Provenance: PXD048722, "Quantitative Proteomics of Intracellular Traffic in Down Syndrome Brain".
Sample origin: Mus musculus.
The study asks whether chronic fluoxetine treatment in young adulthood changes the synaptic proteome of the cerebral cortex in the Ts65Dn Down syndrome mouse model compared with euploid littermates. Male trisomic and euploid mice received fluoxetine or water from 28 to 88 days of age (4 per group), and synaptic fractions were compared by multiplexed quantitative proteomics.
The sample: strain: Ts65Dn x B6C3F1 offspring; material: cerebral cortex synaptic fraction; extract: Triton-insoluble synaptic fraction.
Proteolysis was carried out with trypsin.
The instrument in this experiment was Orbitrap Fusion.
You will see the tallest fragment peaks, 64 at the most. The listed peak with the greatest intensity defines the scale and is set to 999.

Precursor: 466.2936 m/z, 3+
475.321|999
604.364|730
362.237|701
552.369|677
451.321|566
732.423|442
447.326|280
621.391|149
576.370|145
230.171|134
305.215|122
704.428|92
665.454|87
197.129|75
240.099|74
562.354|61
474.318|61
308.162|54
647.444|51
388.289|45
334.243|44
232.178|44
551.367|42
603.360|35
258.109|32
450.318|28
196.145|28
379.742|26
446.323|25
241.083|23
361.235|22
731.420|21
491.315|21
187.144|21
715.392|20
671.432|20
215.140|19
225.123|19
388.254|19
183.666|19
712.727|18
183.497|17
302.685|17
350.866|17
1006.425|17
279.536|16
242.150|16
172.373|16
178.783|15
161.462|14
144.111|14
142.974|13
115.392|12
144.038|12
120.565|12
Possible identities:
1. (tmtpro)-GLEQLTK(tmtpro), very high, 99%
Precursor mass error: +0.5 ppm | Explained intensity: 83% | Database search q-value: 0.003 | Observed mass: 1395.859 Da
Marked peaks: 451.321 = y1 +K(tmtpro), 552.369 = y2 +T, 665.454 = y3 +L, 362.237 = b1 +(tmtpro)-G, 475.321 = b2 +L, 604.364 = b3 +E, 732.423 = b4 +Q, 647.444 = y3-H2O, 388.254 = y4-H2O++, 715.392 = b4-NH3, 334.243 = a1, 447.326 = a2, 576.370 = a3, 704.428 = a4, 187.144 = int. LT-CO, 197.129 = int. LT-H2O, 215.140 = int. LT, 240.099 = int. EQ-H2O, 242.150 = int. QL, 258.109 = int. EQ, 305.215 = tag ion